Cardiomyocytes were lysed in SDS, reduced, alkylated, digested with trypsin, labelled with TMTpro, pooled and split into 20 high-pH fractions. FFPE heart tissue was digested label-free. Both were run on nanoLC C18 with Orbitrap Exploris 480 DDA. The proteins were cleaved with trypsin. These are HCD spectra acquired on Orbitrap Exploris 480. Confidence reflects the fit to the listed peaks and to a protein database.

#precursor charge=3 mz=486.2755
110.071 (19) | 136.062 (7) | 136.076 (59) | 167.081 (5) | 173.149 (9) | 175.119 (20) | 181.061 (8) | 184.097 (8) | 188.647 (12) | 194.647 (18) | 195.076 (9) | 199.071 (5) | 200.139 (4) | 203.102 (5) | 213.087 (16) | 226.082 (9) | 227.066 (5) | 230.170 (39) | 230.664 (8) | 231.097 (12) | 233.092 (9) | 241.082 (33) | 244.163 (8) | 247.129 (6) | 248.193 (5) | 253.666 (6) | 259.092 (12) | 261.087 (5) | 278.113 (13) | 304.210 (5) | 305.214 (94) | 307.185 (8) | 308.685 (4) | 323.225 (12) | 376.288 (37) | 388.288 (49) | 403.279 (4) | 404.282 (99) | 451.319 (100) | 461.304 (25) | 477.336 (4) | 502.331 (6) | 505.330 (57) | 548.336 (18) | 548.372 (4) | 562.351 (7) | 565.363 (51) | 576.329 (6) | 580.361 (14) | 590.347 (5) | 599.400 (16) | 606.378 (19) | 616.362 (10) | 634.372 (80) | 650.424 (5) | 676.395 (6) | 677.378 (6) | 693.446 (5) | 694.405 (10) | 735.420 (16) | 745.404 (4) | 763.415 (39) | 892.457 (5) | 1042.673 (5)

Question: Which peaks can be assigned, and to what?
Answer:
451.32 → y1
404.28 → b1
305.21 → cleaved tag
634.37 → b3
505.33 → b2
565.36 → y2
763.42 → b4
376.29 → a1
241.08 → internal EE-H2O
606.38 → a3
548.34 → y2-NH3
735.42 → a4
213.09 → internal TE-H2O
231.10 → internal TE
259.09 → internal EE
616.36 → b3-H2O
694.41 → y3
677.38 → y3-NH3
676.40 → y3-H2O
203.10 → internal TE-CO
892.46 → b5
477.34 → a2
745.40 → b4-H2O

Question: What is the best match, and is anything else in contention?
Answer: [TMTpro]-VTEEENK[TMTpro]
ID confidence: very strong, 99%

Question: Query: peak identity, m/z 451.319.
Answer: Peak m/z 451.319 -> y1: the last residue (K), charge 1+.